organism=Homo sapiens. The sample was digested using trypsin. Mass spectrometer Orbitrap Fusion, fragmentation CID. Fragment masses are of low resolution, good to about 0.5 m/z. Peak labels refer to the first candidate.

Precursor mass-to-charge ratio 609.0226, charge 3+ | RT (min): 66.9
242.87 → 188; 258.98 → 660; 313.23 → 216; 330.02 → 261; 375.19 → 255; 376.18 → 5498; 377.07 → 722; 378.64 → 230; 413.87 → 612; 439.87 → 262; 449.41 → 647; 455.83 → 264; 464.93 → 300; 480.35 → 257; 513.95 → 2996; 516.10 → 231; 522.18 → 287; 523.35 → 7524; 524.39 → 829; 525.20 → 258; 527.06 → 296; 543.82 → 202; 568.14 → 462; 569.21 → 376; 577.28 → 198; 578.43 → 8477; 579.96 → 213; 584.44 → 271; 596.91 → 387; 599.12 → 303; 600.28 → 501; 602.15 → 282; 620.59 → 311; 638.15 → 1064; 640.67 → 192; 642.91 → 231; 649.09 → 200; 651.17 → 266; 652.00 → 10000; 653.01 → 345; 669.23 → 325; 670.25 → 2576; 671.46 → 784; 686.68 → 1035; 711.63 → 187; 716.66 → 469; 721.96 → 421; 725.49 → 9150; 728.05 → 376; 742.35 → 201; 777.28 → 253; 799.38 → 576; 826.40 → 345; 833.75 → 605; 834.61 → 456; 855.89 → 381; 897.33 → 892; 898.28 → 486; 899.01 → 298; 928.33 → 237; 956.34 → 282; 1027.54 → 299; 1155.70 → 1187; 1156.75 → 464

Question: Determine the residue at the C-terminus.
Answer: That is lysine (K).

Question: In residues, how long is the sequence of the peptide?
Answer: The peptide has 12 residues.

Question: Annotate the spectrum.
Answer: y1 376.18 | y2 523.35 | y3 670.25 | y4 799.38 | y5 928.33 | b6 826.40 | b6(2+) 413.87 | b7 897.33 | b7(2+) 449.41 | b8(2+) 513.95 | b9 1155.70 | b9(2+) 578.43 | b10(2+) 652.00 | b11(2+) 725.49 | y1 13C 377.07 | y2 13C 524.39 | b7 13C 898.28 | b9 13C 1156.75

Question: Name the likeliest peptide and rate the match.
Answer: [TMT6plex]-LIALDAAEEFFK[TMT6plex]
Probability: 0.99

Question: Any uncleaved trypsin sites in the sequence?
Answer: Zero.